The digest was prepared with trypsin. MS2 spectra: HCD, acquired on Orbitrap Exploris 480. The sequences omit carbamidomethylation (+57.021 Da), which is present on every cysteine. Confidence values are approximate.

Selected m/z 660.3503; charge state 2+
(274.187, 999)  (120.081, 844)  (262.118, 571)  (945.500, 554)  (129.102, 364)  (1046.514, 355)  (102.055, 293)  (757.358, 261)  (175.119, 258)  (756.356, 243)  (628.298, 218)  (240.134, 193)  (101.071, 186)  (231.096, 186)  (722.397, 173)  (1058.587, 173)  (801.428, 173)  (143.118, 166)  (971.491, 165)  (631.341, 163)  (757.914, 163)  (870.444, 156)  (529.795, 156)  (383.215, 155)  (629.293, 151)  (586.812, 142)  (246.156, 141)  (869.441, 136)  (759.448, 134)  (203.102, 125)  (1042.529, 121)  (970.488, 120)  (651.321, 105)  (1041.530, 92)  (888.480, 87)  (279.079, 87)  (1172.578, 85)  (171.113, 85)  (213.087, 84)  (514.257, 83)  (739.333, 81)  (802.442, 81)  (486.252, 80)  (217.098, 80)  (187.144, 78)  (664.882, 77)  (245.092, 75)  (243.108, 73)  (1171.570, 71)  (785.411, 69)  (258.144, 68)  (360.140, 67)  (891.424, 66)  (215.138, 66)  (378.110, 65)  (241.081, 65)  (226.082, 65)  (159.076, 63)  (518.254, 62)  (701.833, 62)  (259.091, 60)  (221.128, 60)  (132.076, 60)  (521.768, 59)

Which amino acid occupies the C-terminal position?
It is arginine (R).

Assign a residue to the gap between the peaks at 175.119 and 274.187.
The distance between the peaks is 99.068, which fits the residue mass of valine (V), 99.068.

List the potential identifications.
FNIGEKLEDVR
Probability correct: 99%
Next best: none

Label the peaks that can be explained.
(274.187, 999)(y2)  (120.081, 844)(imm(F))  (262.118, 571)(b2)  (945.500, 554)(y8)  (129.102, 364)(?)  (1046.514, 355)(b9)  (102.055, 293)(imm(E))  (757.358, 261)(?)  (175.119, 258)(y1)  (756.356, 243)(?)  (628.298, 218)(?)  (240.134, 193)(?)  (101.071, 186)(?)  (231.096, 186)(?)  (722.397, 173)(?)  (1058.587, 173)(y9)  (801.428, 173)(?)  (143.118, 166)(internal IG-CO)  (971.491, 165)(?)  (631.341, 163)(y5)  (757.914, 163)(?)  (870.444, 156)(?)  (529.795, 156)(y9²⁺)  (383.215, 155)(?)  (629.293, 151)(?)  (586.812, 142)(y10²⁺)  (246.156, 141)(?)  (869.441, 136)(?)  (759.448, 134)(?)  (203.102, 125)(?)  (1042.529, 121)(?)  (970.488, 120)(?)  (651.321, 105)(?)  (1041.530, 92)(?)  (888.480, 87)(y7)  (279.079, 87)(?)  (1172.578, 85)(?)  (171.113, 85)(internal IG)  (213.087, 84)(?)  (514.257, 83)(?)  (739.333, 81)(?)  (802.442, 81)(b7)  (486.252, 80)(internal KLED)  (217.098, 80)(?)  (187.144, 78)(?)  (664.882, 77)(?)  (245.092, 75)(b2-NH3)  (243.108, 73)(?)  (1171.570, 71)(?)  (785.411, 69)(b7-NH3)  (258.144, 68)(?)  (360.140, 67)(?)  (891.424, 66)(?)  (215.138, 66)(?)  (378.110, 65)(?)  (241.081, 65)(?)  (226.082, 65)(?)  (159.076, 63)(?)  (518.254, 62)(y4)  (701.833, 62)(?)  (259.091, 60)(?)  (221.128, 60)(?)  (132.076, 60)(?)  (521.768, 59)(?)
Another precursor seems to contribute: EKLNETFNQETEEATLQNMHAR, 4+, precursor 659.06. Ions: y2 246.16, b2 258.14, y3 383.22, y4 514.26, y5 628.30, y6 756.36, y7 869.44, y8 970.49, y9 1041.53